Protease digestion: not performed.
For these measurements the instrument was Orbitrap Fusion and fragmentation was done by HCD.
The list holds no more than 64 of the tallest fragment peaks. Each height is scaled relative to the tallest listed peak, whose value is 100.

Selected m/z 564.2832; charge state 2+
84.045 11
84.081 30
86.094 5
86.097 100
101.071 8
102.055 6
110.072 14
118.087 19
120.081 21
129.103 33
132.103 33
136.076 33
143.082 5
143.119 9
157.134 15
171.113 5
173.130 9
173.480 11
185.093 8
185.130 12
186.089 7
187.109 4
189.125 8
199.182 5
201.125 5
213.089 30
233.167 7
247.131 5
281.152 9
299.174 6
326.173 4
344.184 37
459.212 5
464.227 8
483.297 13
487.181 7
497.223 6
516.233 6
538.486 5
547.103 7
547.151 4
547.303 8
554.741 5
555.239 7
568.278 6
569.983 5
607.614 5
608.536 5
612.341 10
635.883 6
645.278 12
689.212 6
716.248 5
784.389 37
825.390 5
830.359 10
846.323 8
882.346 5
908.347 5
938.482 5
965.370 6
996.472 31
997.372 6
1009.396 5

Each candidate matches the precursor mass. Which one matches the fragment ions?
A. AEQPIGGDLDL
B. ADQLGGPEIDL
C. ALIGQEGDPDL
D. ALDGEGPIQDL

Pick C, ALIGQEGDPDL.

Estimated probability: 99%
Peak identities:
ion	m/z
immonium E-H2O	84.05
immonium L/I	86.10
immonium Q	101.07
immonium E	102.06
y(1)	132.10
int. IG-CO	143.12
a(2)	157.13
int. IG	171.11
int. DP-CO	185.09
b(2)	185.13
int. GQ	186.09
int. DP	213.09
y(2)	247.13
int. IGQ	299.17
y(3)-H2O	326.17
y(3)	344.18
y(4)	459.21
b(5)	483.30
y(5)	516.23
b(6)	612.34
y(6)	645.28
b(8)	784.39
y(8)	830.36
b(10)	996.47